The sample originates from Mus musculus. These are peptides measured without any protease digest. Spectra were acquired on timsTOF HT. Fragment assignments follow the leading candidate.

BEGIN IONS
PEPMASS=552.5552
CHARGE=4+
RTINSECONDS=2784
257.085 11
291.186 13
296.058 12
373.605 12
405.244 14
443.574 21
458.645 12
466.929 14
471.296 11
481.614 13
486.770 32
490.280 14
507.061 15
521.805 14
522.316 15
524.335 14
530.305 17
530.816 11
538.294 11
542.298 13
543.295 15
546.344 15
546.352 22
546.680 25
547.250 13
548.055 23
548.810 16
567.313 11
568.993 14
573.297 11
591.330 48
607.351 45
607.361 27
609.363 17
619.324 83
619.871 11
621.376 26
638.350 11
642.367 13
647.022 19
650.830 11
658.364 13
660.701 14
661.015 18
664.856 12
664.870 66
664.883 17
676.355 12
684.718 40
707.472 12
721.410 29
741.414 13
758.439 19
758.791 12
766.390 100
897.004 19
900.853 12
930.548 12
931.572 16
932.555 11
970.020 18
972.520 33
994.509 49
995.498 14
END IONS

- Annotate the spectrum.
  766.390,b6
619.324,b5
664.870,y11++
994.509,b8
591.330,a5
684.718,b17+++
972.520,y8
486.770,y8++
721.410,y12++
607.361,y10++
548.055,p-H2O++++
443.574,y11+++
758.439,y6
647.022,b16+++
970.020,b16++
530.305,y13+++
490.280,b4
568.993,b14+++
405.244,y10+++
660.701,y16+++
741.414,y6-NH3

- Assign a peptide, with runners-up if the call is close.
  ARVYEFLDKLDVVRSFLH
Confidence: high
Could also be: none

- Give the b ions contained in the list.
  b4, b5, b6, b8, b14, b16 and b17.

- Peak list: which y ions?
  y6, y8, y10, y11, y12, y13 and y16.

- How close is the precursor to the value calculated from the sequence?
  A theoretical m/z of 552.5547 puts the error at +0.8 ppm.